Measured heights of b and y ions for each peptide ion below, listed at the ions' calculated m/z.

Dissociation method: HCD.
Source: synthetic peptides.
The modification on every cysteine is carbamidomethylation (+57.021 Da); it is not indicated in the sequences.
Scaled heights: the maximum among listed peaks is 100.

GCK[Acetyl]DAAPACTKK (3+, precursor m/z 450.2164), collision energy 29
(147.113 9) = y1
(218.059 9) = b2
(252.100 1) = b4(2+)
(268.647 1) = y4(2+)
(275.208 3) = y2
(287.618 4) = b5(2+)
(304.165 1) = y5(2+)
(352.692 99) = y6(2+)
(376.255 6) = y3
(388.165 5) = b3
(388.210 6) = y7(2+)
(423.729 2) = y8(2+)
(481.242 5) = y9(2+)
(503.192 19) = b4
(536.286 19) = y4
(566.295 26) = y10(2+)
(574.229 47) = b5
(607.323 30) = y5
(645.266 16) = b6
(704.376 100) = y6
(775.413 8) = y7
(846.450 7) = y8
(961.477 3) = y9

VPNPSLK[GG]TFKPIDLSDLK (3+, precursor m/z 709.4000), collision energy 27
(147.113 9) = y1
(197.128 13) = b2
(260.197 30) = y2
(311.171 12) = b3
(375.224 2) = y3
(450.755 6) = y8(2+)
(462.256 2) = y4
(514.803 2) = y9(2+)
(575.340 10) = y5
(608.340 2) = b6
(613.848 4) = b10(2+)
(638.861 1) = y11(2+)
(662.375 1) = b11(2+)
(690.367 5) = y6
(718.917 1) = b12(2+)
(759.930 5) = y12(2+)
(776.430 4) = b13(2+)
(803.451 2) = y7
(816.472 5) = y13(2+)
(832.972 1) = b14(2+)
(850.478 2) = b7
(859.988 9) = y14(2+)
(900.504 39) = y8
(908.514 100) = y15(2+)
(934.002 16) = b16(2+)
(951.526 2) = b8
(965.536 33) = y16(2+)
(990.544 2) = b17(2+)
(1014.062 14) = y17(2+)
(1028.599 4) = y9
(1098.594 3) = b9
(1175.667 2) = y10
(1226.689 1) = b10
(1276.715 3) = y11

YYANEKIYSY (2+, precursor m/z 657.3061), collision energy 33
(182.081 100) = y1
(269.113 78) = y2
(327.134 70) = b2
(398.171 14) = b3
(432.177 8) = y3
(494.243 2) = y8(2+)
(512.214 5) = b4
(641.257 18) = b5
(673.356 23) = y5
(769.352 11) = b6
(802.398 12) = y6
(882.436 35) = b7
(916.441 18) = y7
(987.478 37) = y8
(1045.499 9) = b8
(1132.531 5) = b9
(1150.542 3) = y9